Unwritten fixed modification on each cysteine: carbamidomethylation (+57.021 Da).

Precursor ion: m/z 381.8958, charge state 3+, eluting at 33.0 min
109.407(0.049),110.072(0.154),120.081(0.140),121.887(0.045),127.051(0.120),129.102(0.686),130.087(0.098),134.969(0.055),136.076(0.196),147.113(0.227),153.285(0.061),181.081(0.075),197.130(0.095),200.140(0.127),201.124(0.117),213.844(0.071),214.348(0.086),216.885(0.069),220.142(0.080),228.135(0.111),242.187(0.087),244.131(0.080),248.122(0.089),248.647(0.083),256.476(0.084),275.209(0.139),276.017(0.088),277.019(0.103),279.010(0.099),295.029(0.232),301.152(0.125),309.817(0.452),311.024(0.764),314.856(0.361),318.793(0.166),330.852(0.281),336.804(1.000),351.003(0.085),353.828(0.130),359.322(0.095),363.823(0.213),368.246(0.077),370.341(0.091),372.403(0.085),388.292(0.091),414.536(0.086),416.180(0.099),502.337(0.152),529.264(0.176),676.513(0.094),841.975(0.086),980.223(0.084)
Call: KGDIDINLKK
Probability: 90%
PTMs: none
Formula: C50H90N14O16
Calculated mass: 1142.6659 Da
Precursor mass error: -0.3 ppm
Share of listed intensity explained: 20%
Order taken from the database: K1-D3, I4-D5
Labelled peaks:
129.102 → y_1-18
147.113 → y_1
529.264 → b_5
502.337 → y_4
275.209 → y_2
301.152 → b_3
130.087 → y_1-17
388.292 → y_3

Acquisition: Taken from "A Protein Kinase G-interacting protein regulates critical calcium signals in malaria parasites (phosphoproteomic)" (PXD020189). Sample organism: Plasmodium berghei ANKA. The study examines how the cGMP-dependent protein kinase PKG controls calcium signals in malaria parasites through its partner protein ICM1. Phosphoproteomic analysis in Plasmodium berghei gametocytes maps a densely phosphorylated ICM1 region whose phosphorylation depends on PKG activity. Digestion: trypsin. The data come from Orbitrap Fusion Lumos.